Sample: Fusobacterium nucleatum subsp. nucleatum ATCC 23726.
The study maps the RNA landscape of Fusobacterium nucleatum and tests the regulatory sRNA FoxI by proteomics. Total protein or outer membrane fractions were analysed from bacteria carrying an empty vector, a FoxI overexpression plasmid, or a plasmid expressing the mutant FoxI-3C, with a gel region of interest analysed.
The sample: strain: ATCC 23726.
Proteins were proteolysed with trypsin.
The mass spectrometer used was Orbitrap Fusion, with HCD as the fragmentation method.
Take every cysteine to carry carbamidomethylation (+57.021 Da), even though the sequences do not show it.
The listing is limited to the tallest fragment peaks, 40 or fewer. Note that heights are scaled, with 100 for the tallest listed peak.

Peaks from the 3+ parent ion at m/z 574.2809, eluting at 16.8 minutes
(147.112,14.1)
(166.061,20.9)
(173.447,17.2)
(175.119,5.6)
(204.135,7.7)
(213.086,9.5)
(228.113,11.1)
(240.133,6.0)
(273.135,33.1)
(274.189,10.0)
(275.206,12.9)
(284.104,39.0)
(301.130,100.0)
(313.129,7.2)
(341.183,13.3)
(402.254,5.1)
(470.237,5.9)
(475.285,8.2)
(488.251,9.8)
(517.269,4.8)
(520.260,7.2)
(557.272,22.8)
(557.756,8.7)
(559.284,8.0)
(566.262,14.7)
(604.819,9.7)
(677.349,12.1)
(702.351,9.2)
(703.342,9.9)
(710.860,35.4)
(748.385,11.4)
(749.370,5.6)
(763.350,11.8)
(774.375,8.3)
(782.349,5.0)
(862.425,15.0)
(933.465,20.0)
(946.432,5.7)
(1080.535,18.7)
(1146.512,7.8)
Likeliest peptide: YHPDKFANASDAEKK
Conf.: 99%
PTMs: none; Formula: C76H113N21O25; Monoisotopic mass: 1719.8216 Da; Bond coverage: 11 of 14; Species: Fusobacterium nucleatum; Neutral mass: 1719.821 Da; Residues the ladder does not order: Y1-H2, P3-D4, A12-E13
Annotation: 147.112 = y1, 213.086 = int. PD, 273.135 = a2, 275.206 = y2, 301.130 = b2, 341.183 = int. PDK, 475.285 = y4, 488.251 = int. PDKF, 557.756 = b10-17^2, 566.262 = b10^2, 604.819 = y11^2, 677.349 = y6, 702.351 = y13-17^2, 710.860 = y13^2, 748.385 = y7, 862.425 = y8, 933.465 = y9, 1080.535 = y10